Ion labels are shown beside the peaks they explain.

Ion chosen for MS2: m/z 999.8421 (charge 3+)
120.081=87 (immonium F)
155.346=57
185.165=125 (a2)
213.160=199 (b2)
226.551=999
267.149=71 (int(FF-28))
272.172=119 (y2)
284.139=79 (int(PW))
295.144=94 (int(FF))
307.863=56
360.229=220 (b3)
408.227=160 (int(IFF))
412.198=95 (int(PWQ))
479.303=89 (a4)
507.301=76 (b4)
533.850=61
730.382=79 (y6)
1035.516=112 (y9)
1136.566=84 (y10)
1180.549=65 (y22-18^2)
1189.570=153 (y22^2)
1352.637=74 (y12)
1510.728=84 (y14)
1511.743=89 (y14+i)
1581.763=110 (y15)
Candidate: VIFFLPWQGNTIAGTTDTPAHVETEPR
Probability: 90%
Mods: none; Elemental formula: C137H205N35O41; Precursor mass error: +0.4 ppm; Cleavages seen: 11 of 26

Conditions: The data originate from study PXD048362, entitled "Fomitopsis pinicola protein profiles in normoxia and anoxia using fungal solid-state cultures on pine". The sample under study is from Fomitopsis pinicola. Cleavage enzyme: trypsin. The mass spectrometer used for acquisition was Orbitrap Exploris 480.